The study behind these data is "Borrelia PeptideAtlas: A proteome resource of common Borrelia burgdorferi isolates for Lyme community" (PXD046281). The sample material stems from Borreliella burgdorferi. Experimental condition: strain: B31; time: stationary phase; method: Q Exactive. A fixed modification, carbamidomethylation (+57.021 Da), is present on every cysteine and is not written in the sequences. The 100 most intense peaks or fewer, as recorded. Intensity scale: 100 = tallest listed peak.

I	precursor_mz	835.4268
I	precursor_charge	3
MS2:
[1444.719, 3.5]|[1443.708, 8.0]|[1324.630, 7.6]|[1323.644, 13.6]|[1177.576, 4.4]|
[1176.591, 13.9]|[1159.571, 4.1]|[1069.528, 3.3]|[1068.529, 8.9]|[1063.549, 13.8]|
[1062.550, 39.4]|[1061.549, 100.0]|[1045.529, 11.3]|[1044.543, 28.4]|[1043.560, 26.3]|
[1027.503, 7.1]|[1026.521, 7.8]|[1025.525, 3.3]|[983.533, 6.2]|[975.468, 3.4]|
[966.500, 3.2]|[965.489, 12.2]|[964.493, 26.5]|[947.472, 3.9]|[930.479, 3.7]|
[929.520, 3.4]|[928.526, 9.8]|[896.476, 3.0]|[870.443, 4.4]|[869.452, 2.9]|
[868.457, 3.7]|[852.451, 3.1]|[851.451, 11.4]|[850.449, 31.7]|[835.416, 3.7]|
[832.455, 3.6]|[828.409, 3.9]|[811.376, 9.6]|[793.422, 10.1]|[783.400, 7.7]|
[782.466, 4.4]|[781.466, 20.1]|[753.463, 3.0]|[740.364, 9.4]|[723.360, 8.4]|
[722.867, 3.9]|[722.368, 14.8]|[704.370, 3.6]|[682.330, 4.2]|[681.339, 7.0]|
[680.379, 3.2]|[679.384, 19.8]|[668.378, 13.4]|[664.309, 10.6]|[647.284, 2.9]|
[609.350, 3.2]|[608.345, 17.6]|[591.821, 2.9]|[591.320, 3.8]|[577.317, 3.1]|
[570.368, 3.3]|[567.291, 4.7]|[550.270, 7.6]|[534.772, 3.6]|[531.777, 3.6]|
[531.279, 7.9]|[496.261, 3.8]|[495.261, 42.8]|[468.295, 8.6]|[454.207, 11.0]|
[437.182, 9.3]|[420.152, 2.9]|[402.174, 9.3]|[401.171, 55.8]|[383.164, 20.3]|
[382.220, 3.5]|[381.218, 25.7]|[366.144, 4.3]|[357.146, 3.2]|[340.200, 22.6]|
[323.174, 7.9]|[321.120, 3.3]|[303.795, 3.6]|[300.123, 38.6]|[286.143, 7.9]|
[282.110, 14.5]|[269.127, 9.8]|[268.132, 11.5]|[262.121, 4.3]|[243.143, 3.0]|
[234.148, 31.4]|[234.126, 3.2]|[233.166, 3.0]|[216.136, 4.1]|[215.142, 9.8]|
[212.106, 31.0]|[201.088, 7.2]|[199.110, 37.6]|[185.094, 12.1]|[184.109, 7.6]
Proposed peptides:
* TPSDPNKKAEIFN(deam)PNGNALNFSK (almost certain)
Mods: deamidation on N13; Elemental formula: C110H170N30O37; Matched intensity: 77%; Cleavages seen: 18 of 22; Measured neutral mass: 2503.259 Da; Stretches of unproven order: T1-P2, P5-K7, S22-K23
Fragment assignments: y2 +SK = 234.148, y3 +F = 381.218, y4 +N = 495.261, y5 +L = 608.345, y6 +A = 679.384, y6^2 = 340.200, y7 +N = 793.422, y8 +G = 850.449, y9 +N = 964.493, y10 +P = 1061.549, y10^2 = 531.279, y11 +N(deam) = 1176.591, y12 +F = 1323.644, y14^2 +EI = 783.400, b2 +TP = 199.110, b3 +S = 286.143, b4 +D = 401.171, b7 +PNK = 740.364, b8 +K = 868.457, b10 +AE = 1068.529, b10^2 = 534.772, b11^2 +I = 591.320, b13 +FN(deam) = 1443.708, b13^2 = 722.368, y2-18 = 216.136, y9-17 = 947.472, b3-18 = 268.132, b4-18 = 383.164, parent^3 = 835.416, internal PN-28 = 184.109, internal PS = 185.094, internal AE = 201.088, internal PN = 212.106, internal NF-28 = 234.126, internal NK = 243.143, internal NF = 262.121, internal PNG = 269.127, internal PSD-18 = 282.110, internal PSD = 300.123, internal PNGNA = 454.207, internal PNKK = 468.295, internal PNGNAL = 567.291, internal PNKKAE = 668.378, y3 M+1 = 382.220, b4 M+1 = 402.174, y4 M+1 = 496.261, y10^2 M+1 = 531.777, b11^2 M+1 = 591.821, y5 M+1 = 609.350, y6 M+1 = 680.379, b13^2 M+1 = 722.867, y8 M+1 = 851.451, y8 M+2 = 852.451, b8 M+1 = 869.452, y9 M+1 = 965.489, y9 M+2 = 966.500, y10 M+1 = 1062.550, y10 M+2 = 1063.549, b10 M+1 = 1069.528, y11 M+1 = 1177.576, y12 M+1 = 1324.630, b13 M+1 = 1444.719